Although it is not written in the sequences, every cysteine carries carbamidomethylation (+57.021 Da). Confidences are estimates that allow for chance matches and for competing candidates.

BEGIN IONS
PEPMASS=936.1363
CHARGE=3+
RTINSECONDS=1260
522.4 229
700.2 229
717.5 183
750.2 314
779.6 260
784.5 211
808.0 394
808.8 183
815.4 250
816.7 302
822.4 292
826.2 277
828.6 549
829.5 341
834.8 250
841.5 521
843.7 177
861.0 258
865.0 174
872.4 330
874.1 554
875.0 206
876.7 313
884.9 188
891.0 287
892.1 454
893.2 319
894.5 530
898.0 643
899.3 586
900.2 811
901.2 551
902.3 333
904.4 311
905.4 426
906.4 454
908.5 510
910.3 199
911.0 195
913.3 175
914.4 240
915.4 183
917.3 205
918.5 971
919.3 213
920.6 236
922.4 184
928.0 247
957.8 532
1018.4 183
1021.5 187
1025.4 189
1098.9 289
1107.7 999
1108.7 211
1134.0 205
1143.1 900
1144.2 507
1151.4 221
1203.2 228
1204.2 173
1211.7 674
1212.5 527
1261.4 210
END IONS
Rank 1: SVVVHAGEDDLGKGGNQASLQNGNAGRR
Confidence: 90%
Mods: none | Formula: C113H188N42O42 | Matched intensity: 20% | Taxon: Mus musculus | Neutral mass: 2805.387 Da | Residues the ladder does not order: S1-V3, G7-E8, D10-L20, Q21-G26
Annotation: 1107.7 (y22^2), 1143.1 (y23^2), 1211.7 (y24^2), 894.5 (b9), 872.4 (y8), 826.2 (b26^3), 779.6 (b8), 522.4 (b5), 1261.4 (y25^2)

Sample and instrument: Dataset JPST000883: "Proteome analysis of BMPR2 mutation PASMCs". The analysed material came from Mus musculus. Sample details: material: pulmonary artery smooth muscle cells; genotype: BMPR2 mutant, PERK conditional knockout; treatment: hypoxia. The peptides result from digestion with trypsin. MS instrument: Orbitrap Fusion ETD. Fragments were measured at unit resolution, so match them within 0.5 m/z.